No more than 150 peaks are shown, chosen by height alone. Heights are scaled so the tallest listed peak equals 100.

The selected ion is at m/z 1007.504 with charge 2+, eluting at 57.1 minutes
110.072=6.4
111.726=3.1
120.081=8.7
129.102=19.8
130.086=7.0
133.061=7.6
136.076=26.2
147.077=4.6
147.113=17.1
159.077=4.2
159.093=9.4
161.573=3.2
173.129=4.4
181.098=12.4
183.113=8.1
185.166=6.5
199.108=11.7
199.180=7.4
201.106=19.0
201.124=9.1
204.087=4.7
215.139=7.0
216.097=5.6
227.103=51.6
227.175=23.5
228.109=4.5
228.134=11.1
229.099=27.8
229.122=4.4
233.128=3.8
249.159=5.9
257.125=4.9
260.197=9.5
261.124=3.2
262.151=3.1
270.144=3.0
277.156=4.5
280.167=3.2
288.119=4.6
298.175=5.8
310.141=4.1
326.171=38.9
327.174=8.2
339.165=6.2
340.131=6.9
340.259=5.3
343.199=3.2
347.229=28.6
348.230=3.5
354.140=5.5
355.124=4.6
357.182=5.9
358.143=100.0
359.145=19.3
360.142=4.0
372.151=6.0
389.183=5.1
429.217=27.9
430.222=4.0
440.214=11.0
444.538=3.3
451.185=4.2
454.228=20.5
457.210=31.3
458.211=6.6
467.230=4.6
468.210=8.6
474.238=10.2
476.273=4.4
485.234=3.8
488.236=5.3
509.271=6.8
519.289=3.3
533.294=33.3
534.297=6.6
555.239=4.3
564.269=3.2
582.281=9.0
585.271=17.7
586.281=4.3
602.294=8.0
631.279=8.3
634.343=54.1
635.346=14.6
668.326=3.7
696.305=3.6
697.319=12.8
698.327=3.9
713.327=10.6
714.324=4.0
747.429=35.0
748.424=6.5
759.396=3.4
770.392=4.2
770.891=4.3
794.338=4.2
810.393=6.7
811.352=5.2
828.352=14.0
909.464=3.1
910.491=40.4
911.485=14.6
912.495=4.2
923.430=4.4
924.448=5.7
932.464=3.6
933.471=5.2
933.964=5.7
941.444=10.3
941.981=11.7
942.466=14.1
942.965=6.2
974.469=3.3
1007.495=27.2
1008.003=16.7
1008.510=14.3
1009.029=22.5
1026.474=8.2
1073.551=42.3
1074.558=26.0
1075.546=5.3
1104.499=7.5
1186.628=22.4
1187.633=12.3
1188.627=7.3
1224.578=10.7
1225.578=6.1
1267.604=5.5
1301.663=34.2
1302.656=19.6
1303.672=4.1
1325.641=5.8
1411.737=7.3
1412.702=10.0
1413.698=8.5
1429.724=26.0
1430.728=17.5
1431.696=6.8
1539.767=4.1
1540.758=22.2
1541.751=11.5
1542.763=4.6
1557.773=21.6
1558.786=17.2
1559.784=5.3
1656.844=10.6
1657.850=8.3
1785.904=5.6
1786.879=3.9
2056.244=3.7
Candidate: MPEVQQN(deam)IYYITGESLK, confident, 99%
Monoisotopic mass: 2012.9765 Da
Bond coverage: 16 of 16
Order not fixed by the main ion series: none
Identified fragments: y1-H2O at 129.102, y1-NH3 at 130.086, immonium Y at 136.076, y1 at 147.113, internal-TG at 159.077, internal-SL-CO at 173.129, internal-SL-H2O at 183.113, internal-PE-CO at 199.108, a2 at 201.106, internal-SL at 201.124, internal-IT at 215.139, internal-PE at 227.103, internal-PE M+1 at 228.109, internal-VQ at 228.134, b2 at 229.099, internal-IY-CO at 249.159, internal-QQ at 257.125, y2 at 260.197, internal-IY at 277.156, internal-TGE at 288.119, internal-PEV at 326.171, internal-PEV M+1 at 327.174, b3-H2O at 340.131, y3 at 347.229, y3 M+1 at 348.230, b3 at 358.143, b3 M+1 at 359.145, internal-QQN(deam) at 372.151, a4 at 429.217, a4 M+1 at 430.222, internal-PEVQ at 454.228, b4 at 457.210, b4 M+1 at 458.211, y4 at 476.273, internal-EVQQ at 485.234, y5 at 533.294, y5 M+1 at 534.297, b5 at 585.271, y6 at 634.343, y6 M+1 at 635.346, b6-NH3 at 696.305, internal-PEVQQN(deam) at 697.319, internal-PEVQQN(deam) M+1 at 698.327, b6 at 713.327, b6 M+1 at 714.324, y7 at 747.429, y13-H2O^2 at 770.392, y13-H2O^2 M+1 at 770.891, b7 at 828.352, y8 at 910.491, b8-H2O at 923.430, y16-NH3^2 at 933.471, y16-NH3^2 M+1 at 933.964, b8 at 941.444, y16^2 at 941.981, precursor^2 at 1007.495, precursor^2 M+1 at 1008.003, precursor^2 M+2 at 1008.510, y9 at 1073.551, y9 M+1 at 1074.558, b9 at 1104.499, y10 at 1186.628, y10 M+1 at 1187.633, y10 M+2 at 1188.627, y11 at 1301.663, y11 M+1 at 1302.656, y12-H2O at 1411.737, y12-NH3 at 1412.702, y12-NH3 M+1 at 1413.698, y12 at 1429.724, y12 M+1 at 1430.728, y13-H2O at 1539.767, y13-NH3 at 1540.758, y13-NH3 M+1 at 1541.751, y13-NH3 M+2 at 1542.763, y13 at 1557.773, y13 M+1 at 1558.786, y13 M+2 at 1559.784, y14 at 1656.844, y14 M+1 at 1657.850, y15 at 1785.904

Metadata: The digesting enzyme was trypsin. The spectra come from Q Exactive, and fragmentation was by HCD.